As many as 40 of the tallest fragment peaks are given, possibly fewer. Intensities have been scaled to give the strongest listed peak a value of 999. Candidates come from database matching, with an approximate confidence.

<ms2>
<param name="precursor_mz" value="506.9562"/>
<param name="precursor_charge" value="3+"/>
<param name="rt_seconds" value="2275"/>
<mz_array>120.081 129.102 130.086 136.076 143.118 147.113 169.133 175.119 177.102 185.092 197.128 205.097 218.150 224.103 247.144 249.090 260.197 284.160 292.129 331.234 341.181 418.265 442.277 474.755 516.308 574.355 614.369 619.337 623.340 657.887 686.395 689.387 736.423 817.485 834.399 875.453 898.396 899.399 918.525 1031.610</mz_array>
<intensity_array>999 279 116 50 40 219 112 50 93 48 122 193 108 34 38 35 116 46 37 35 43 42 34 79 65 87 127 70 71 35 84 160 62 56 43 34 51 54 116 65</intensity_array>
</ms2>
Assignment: FGSPVITKDGVTVAK
Chance of being right: 0.99
PTMs: none
Elemental formula: C69H115N17O21
Theoretical neutral mass: 1517.8453 Da
Explained intensity: 78%
Bonds covered: 11 of 14
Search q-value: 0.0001
Neutral mass: 1517.847 Da
Peaks accounted for: y1 = 147.11, y2 = 218.15, y4 = 418.27, y6 = 574.36, y7 = 689.39, y8 = 817.49, y9 = 918.53, y10 = 1031.61, y10++ = 516.31, y12++ = 614.37, y13++ = 657.89, y14++ = 686.40, b2 = 205.10, b3 = 292.13, y1-H2O = 129.10, y1-NH3 = 130.09, a2 = 177.10, PV-CO internal = 169.13, SP internal = 185.09, PV internal = 197.13, SPV internal = 284.16, GSPV internal = 341.18, F immonium = 120.08

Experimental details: Species of origin: Moorella thermoacetica ATCC 39073. Experimental condition: strain: ATCC 39073; material: spores; treatment: sporulation at 55 °C; medium: meat liver agar; extract: total spore protein extract. Digested with trypsin. MS/MS on Exactive Plus, fragmentation by HCD.